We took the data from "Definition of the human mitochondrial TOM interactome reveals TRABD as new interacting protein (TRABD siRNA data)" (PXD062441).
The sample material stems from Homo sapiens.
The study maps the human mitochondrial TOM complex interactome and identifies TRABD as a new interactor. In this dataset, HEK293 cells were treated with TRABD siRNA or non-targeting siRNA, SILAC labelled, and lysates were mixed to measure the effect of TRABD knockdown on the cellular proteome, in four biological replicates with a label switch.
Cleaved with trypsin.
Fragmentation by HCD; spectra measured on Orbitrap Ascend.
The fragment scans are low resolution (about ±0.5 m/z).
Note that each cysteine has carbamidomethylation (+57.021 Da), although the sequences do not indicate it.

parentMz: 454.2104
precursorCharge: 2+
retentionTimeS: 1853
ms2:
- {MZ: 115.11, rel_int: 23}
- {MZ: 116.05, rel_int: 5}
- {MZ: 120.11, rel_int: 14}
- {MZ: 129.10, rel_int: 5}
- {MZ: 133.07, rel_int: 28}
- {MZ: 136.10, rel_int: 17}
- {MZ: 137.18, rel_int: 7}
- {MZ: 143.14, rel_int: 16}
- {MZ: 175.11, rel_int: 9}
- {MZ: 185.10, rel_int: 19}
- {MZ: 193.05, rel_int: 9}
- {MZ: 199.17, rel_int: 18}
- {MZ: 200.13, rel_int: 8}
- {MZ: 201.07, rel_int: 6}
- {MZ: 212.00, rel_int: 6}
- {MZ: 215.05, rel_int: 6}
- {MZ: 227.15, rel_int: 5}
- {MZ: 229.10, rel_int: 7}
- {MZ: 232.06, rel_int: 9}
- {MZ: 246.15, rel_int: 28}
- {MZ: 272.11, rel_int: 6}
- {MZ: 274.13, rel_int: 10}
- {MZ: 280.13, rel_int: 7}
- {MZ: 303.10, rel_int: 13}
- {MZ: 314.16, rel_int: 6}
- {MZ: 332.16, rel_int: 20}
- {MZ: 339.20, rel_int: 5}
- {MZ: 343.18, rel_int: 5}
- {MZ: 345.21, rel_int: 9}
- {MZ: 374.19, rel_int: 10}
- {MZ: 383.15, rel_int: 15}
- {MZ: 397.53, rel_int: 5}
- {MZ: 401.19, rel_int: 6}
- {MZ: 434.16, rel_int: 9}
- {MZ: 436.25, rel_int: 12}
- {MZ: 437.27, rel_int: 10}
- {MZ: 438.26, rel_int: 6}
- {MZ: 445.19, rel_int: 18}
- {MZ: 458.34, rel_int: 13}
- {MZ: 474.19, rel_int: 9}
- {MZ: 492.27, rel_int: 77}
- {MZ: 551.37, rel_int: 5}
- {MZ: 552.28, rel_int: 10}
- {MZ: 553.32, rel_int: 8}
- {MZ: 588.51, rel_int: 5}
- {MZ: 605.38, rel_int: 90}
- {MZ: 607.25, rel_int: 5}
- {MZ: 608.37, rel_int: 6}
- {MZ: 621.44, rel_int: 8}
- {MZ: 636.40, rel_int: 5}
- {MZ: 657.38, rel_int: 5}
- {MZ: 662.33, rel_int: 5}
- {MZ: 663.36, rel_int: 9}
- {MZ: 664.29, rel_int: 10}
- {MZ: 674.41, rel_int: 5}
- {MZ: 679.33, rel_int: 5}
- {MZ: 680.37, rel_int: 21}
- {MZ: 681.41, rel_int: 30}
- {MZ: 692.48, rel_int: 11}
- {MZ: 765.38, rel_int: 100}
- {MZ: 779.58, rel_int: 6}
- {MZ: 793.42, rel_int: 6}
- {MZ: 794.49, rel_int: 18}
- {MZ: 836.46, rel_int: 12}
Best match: AACLCFR(+10.01)
Est. probability: 99%
Formula: C31[13C]6H60N8[15N]4O10S2 | Calculated mass: 906.4079 Da | Precursor error: -1.9 ppm | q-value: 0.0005 | Neutral mass: 906.406 Da | Stretches of unproven order: none
Peak annotations: a2 115.11, imm(F) 120.11, b2 143.14, y1 185.10, b3 303.10, y2-18 314.16, y2 332.16, p-18(2+) 445.19, y3-18 474.19, y3 492.27, y4 605.38, y5 765.38, y6 836.46